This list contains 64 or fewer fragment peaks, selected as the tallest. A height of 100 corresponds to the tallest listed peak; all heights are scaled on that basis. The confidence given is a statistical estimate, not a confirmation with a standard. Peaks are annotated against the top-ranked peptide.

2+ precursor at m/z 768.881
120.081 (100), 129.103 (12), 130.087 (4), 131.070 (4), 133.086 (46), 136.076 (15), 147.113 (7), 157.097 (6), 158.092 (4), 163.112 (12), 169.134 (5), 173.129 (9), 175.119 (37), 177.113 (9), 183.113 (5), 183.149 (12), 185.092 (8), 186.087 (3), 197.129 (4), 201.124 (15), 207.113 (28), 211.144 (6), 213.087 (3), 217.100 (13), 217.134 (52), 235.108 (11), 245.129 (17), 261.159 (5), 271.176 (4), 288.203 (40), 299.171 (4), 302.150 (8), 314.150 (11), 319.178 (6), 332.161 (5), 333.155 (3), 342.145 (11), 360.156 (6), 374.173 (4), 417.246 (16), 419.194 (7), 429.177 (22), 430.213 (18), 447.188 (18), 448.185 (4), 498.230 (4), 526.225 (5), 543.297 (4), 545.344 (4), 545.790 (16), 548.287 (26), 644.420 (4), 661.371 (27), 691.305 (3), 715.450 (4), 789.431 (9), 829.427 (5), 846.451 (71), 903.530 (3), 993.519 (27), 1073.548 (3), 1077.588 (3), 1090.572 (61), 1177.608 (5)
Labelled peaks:
120.081 F immonium
158.092 y1-NH3+
175.119 y1+
185.092 a2+
186.087 int GQ
207.113 int FS-CO
213.087 b2+
217.134 int PF-CO
235.108 int FS
245.129 int PF
271.176 y2-NH3+
288.203 y2+
299.171 int GQI
302.150 int PFG
332.161 a3+
333.155 int FGQ
342.145 b3-H2O+
360.156 b3+
374.173 int IME
417.246 y3+
419.194 a4+
429.177 b4-H2O+
430.213 int GQIM
447.188 b4+
526.225 b5-H2O+
543.297 int PFGQI
545.790 y9++
548.287 y4+
661.371 y5+
691.305 b6+
789.431 y6+
829.427 y7-NH3+
846.451 y7+
993.519 y8+
1073.548 y9-NH3+
1090.572 y9+
1177.608 y10+
Putative peptide: (pyro)-QTFSPFGQIMEIR (confidence 99%)
Chemical formula: C70H105N17O20S | Calculated monoisotopic mass: 1535.7442 Da | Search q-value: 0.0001

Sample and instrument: The biological source of the sample is Homo sapiens. Protein cleavage by trypsin. Spectra were acquired by HCD fragmentation; the instrument was Q Exactive Plus.